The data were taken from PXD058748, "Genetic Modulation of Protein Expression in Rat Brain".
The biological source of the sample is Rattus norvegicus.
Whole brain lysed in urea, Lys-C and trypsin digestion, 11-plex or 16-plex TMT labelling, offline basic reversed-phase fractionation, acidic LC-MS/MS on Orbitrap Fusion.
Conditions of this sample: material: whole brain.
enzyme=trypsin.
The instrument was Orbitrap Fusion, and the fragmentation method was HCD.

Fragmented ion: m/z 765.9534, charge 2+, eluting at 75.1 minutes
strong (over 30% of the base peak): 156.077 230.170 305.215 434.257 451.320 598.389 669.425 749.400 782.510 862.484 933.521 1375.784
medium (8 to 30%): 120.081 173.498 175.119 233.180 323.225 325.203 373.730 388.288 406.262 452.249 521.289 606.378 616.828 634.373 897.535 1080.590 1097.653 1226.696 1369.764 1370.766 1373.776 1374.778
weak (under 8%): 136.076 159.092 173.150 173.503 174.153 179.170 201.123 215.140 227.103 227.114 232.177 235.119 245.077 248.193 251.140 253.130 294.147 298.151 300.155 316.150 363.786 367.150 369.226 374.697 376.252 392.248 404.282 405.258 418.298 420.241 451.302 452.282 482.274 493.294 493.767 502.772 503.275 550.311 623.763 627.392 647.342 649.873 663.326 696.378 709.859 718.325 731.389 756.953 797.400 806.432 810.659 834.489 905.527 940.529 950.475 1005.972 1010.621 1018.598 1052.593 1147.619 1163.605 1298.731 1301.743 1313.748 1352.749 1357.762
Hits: {"[TMTpro]-ESLDLAFK[TMTpro]": "confident, 99%"}
Precursor error: -1.8 ppm | Explained intensity: 54% | Backbone bonds with an ion: 7 of 7 | Taxon: Rattus norvegicus | Measured neutral mass: 1529.892 Da | Residues the ladder does not order: none
Peak assignments: immonium F at 120.081, SL internal at 201.123, DLA internal at 300.155, tag ion at 305.215, SLD internal at 316.150, a1 at 406.262, b1 at 434.257, y1 at 451.320, a2 at 493.294, b2-18 at 503.275, b2 at 521.289, y2 at 598.389, a3 at 606.378, b3 at 634.373, y3 at 669.425, b4-18 at 731.389, b4 at 749.400, precursor-18^2 at 756.953, y4 at 782.510, a5 at 834.489, b5 at 862.484, y5 at 897.535, a6 at 905.527, b6 at 933.521, y6 at 1010.621, a7 at 1052.593, b7 at 1080.590, y7 at 1097.653